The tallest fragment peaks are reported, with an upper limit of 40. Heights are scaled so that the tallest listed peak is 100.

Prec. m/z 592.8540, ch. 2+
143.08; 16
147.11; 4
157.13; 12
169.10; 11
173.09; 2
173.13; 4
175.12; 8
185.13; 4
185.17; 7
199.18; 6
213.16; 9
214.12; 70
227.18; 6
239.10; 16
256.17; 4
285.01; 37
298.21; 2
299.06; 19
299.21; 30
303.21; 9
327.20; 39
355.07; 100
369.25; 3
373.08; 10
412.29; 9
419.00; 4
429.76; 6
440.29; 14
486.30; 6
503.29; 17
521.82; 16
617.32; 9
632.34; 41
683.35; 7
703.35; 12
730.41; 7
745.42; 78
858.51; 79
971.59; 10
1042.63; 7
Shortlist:
1. AAAILLEAQ(+0.98)RK (prob. 98%)
Molecular formula: C52H93N15O16
Calculated monoisotopic mass: 1183.6925 Da
Mass error: +0.8 ppm
Share of listed intensity explained: 65%
Bonds covered: 8 of 10
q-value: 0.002
Identified fragments: 858.51 (y7) | 745.42 (y6) | 214.12 (b3) | 632.34 (y5) | 327.20 (b4) | 299.21 (a4) | 503.29 (y4) | 143.08 (b2) | 521.82 (y9^2) | 440.29 (b5) | 157.13 (AI-28 internal) | 971.59 (y8) | 412.29 (a5) | 303.21 (y2) | 1042.63 (y9) | 199.18 (IL-28 internal) | 429.76 (y7^2) | 486.30 (y8^2) | 227.18 (IL internal) | 185.13 (AI internal) | 256.17 (AAI internal) | 147.11 (y1) | 369.25 (AAIL internal) | 298.21 (AIL internal)

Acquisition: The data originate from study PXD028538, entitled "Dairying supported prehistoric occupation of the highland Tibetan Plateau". Sample details: extract: SP3 protein extraction, tryptic peptides. Proteolytic enzyme: trypsin. Instrument: Q Exactive.